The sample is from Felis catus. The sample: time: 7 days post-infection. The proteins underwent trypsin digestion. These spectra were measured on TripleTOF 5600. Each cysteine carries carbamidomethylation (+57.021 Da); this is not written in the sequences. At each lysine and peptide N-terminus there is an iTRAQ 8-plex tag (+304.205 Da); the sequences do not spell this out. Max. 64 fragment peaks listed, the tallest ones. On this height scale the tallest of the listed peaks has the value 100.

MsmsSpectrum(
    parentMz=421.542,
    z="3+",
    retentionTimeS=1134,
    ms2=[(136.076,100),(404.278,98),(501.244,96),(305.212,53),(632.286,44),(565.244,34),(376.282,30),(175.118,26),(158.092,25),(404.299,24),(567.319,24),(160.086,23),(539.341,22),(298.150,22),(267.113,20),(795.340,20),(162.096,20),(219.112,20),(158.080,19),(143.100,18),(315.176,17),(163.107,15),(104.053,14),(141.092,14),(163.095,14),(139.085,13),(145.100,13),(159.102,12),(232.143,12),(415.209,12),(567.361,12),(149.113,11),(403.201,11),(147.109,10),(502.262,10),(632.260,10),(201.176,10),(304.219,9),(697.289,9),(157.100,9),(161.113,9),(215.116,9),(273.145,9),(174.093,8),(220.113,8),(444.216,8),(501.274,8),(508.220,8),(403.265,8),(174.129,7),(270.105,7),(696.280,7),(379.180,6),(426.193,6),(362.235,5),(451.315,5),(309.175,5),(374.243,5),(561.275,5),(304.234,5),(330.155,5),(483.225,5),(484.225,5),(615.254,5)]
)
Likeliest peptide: VYMGEM(+15.99)GR - 0.99
Chemical formula: C46[13C]7H87N14[15N]O16S2
Backbone bonds with an ion: 7 of 7
From protein: NADPH--cytochrome P450 reductase (POR, A0ABI7WFJ3)
Location: 380-387
Ions assigned:
- y1, 175.118
- y2, 232.143
- y3, 379.180
- y4, 508.220
- y5, 565.244
- y6, 696.280
- b1, 404.278
- y1-17, 158.092
- y2-17, 215.116
- y3-64, 315.176
- y5-64, 501.244
- y6-64, 632.286
- a1, 376.282
- a2, 539.341
- imm. M, 104.053
- imm. Y, 136.076
- tag ion, 305.212